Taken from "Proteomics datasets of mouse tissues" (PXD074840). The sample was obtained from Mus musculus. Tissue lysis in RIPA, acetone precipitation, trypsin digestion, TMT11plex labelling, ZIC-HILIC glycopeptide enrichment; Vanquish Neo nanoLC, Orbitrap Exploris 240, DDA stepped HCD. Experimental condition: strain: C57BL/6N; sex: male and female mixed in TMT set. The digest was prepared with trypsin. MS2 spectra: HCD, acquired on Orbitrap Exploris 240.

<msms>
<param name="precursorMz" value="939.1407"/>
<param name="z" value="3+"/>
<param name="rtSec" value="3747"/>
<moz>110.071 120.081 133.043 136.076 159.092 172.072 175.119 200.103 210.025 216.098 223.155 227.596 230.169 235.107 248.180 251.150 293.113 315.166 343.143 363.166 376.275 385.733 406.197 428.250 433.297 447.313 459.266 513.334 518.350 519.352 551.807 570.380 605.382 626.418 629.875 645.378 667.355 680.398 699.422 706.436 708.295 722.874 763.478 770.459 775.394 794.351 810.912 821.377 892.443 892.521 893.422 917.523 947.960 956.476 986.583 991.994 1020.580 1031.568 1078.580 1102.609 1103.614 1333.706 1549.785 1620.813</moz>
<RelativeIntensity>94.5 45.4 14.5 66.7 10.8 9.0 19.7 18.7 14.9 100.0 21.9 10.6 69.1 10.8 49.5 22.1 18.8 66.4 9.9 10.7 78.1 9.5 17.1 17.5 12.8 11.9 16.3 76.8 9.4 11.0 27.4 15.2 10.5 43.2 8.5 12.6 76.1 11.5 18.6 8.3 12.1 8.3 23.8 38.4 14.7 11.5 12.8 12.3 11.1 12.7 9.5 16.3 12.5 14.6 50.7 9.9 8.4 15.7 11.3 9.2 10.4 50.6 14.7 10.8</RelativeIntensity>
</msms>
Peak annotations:
y1 +K[+229.1629] 376.28
y2 +H 513.33
y3 +L 626.42
y4 +H 763.48
y5 +E 892.52
y6 +Q 1020.58
y9 +PSE 1333.71
y9++ 667.36
y11 +SE 1549.79
y11++ 775.39
y12 +A 1620.81
y12++ 810.91
y13++ +Y 892.44
y14++ +Q 956.48
y15++ +A 991.99
b2 +TN 216.10
b3 +V 315.17
b4 +L 428.25
y10-H2O++ 722.87
y14-NH3++ 947.96
int(AQ) 200.10
int(HL-CO) 223.16
int(YA) 235.11
int(HL) 251.15
int(YE) 293.11
int(AQY) 363.17
int(LYE) 406.20
int(PSEQEH) 708.30
H immonium 110.07
Y immonium 136.08
whole tag 230.17
Interpretation: TNVLYELAQYASEPSEQEHLHK[+229.1629]
Confidence: 99%
PTMs: a TMT 6/10/11-plex tag on K22
Monoisotopic mass: 2814.4027 Da
Bonds covered: 15 of 21
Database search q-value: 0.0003
Protein's organism: Mus musculus
Measured neutral mass: 2814.400 Da
Stretches of unproven order: T1-N2, Y5-L7, S12-E13, P14-E16